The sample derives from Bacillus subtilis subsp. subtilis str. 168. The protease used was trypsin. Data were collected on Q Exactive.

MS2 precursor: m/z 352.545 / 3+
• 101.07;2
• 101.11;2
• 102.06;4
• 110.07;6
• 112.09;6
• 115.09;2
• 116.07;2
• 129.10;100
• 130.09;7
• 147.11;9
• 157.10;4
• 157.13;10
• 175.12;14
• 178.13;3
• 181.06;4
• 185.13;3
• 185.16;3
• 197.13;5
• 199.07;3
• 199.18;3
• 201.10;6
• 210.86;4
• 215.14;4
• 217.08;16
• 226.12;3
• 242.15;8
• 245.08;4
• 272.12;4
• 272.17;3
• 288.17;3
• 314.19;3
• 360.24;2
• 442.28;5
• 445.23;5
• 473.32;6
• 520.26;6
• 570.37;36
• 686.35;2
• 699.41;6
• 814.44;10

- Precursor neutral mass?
  The neutral mass is 1054.613 Da, from (m/z − 1.00728) × 3.

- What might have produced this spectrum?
  LKDEPLRGK
Match probability: 99%

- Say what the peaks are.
  101.11 imm K, 102.06 imm E, 112.09 imm R-NH3, 129.10 y1-H2O, 130.09 y1-NH3, 147.11 y1, 360.24 y3, 473.32 y4, 570.37 y5, 699.41 y6, 814.44 y7

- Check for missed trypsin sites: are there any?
  2, on the C-terminal side of K2 and R7.

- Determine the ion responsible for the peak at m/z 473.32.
  m/z 473.32 is y4: the last 4 residues (LRGK), charge 1+.